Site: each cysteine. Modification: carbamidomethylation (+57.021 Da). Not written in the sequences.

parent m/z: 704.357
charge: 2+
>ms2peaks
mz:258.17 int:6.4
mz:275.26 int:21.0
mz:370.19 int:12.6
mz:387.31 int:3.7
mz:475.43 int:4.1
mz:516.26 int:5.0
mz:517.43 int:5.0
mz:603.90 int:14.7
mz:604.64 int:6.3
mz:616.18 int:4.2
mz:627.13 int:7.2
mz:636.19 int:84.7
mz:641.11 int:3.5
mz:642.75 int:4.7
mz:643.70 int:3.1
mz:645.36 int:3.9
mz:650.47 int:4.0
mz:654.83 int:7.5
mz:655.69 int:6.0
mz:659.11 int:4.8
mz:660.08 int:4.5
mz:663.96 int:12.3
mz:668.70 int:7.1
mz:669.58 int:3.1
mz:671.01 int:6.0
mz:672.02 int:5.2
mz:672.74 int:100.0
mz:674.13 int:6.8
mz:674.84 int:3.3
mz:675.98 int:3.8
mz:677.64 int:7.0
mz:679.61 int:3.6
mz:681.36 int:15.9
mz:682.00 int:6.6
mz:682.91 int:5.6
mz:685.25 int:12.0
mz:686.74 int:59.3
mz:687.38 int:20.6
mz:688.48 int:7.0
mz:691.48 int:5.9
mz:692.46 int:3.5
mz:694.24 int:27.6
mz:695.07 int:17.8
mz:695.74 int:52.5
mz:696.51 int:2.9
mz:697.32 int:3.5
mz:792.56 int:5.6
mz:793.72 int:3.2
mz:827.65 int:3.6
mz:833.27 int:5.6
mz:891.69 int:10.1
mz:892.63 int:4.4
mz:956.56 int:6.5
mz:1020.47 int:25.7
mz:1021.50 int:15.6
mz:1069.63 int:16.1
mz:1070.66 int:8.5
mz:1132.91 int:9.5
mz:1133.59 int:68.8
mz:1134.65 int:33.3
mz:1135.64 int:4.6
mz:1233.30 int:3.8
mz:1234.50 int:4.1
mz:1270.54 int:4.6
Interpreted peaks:
| m/z | ion |
|---|---|
| 275.26 | b2 |
| 370.19 | b3-H2O |
| 387.31 | y3 |
| 516.26 | y4 |
| 517.43 | b4 |
| 636.19 | y10 2+ |
| 645.36 | y5 |
| 695.74 | precursor-H2O 2+ |
| 792.56 | y6 |
| 793.72 | y6 M+1 |
| 891.69 | y7 |
| 1020.47 | y8 |
| 1133.59 | y9 |
Proposed peptide: HHLEVM(ox)EELVR
Match confidence: 0.99
Modified residues: oxidation on M6; Molecular formula: C60H98N18O19S; Calculated monoisotopic mass: 1406.6976 Da; Intensity explained: 36%; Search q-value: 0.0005; From protein: Beta-glucuronidase (Gusb, P12265); Precursor neutral mass: 1406.699 Da

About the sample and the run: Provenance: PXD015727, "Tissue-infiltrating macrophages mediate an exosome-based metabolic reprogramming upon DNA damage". Biological source: Mus musculus. Experimental condition: run type: fraction series; material: bone marrow-derived macrophage conditioned medium; medium: serum-free medium; time: 24 hours culture; extract: SDS-PAGE gel slices, in-gel trypsin digest. Cleaved with trypsin. Instrument of acquisition: LTQ Orbitrap. Fragments were measured at unit resolution, so match them within 0.5 m/z.